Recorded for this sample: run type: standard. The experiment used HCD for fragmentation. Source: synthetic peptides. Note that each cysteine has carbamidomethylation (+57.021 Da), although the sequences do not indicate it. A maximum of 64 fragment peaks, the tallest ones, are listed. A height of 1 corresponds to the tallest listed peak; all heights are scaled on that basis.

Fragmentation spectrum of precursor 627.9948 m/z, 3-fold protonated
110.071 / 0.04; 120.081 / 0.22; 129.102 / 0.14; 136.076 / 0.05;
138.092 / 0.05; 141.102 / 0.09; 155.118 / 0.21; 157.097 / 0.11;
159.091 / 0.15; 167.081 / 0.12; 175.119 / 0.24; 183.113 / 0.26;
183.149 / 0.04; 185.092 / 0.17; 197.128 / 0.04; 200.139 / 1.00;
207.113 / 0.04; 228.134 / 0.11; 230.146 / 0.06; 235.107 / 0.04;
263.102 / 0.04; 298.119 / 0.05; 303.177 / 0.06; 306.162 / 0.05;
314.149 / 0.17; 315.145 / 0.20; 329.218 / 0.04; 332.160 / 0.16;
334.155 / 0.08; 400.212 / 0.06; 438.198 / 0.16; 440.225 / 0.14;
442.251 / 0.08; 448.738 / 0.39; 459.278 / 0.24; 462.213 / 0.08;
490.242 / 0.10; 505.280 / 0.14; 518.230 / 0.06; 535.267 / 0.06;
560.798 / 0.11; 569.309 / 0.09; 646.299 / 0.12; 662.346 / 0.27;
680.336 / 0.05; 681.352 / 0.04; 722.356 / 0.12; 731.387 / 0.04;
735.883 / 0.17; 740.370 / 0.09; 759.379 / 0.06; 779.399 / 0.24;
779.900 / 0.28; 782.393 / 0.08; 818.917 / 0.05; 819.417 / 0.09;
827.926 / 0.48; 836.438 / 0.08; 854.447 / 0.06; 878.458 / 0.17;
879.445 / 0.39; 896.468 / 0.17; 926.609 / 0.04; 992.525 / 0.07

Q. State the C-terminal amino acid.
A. R, that is, arginine.

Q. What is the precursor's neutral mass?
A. 1880.963 Da, calculated as (m/z − 1.00728) × 3.

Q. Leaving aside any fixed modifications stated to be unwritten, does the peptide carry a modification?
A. No, nothing to report.

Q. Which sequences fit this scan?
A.
1. NLPSFWQLPPQDQRR	99%

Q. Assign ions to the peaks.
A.
imm. F: 120.081
int(PS-CO): 157.097
imm. W: 159.091
int(PS-H2O): 167.081
y1: 175.119
int(PS): 185.092
a2: 200.139
int(SF-CO): 207.113
b2: 228.134
int(SF): 235.107
int(FW-CO): 306.162
int(PSF-H2O): 314.149
int(WQ): 315.145
int(PSF): 332.160
int(FW): 334.155
y6^2+: 400.212
int(PPQD): 438.198
y7-NH3^2+: 440.225
y3-NH3: 442.251
y7^2+: 448.738
y3: 459.278
int(FWQ): 462.213
y8^2+: 505.280
y9-NH3^2+: 560.798
y9^2+: 569.309
int(PSFWQ): 646.299
y10^2+: 662.346
int(PPQDQR): 722.356
y11^2+: 735.883
int(PSFWQL): 759.379
y12^2+: 779.399
y12^2+ M+1: 779.900
y6-NH3: 782.393
y13-H2O^2+: 818.917
y13-NH3^2+: 819.417
y13^2+: 827.926
y7-H2O: 878.458
y7-NH3: 879.445
y7: 896.468
y8-NH3: 992.525

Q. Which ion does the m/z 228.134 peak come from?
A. Ion: b2. m/z: 228.134. Corresponds to the first 2 residues (NL), charge 1+.

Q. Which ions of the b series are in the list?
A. b2.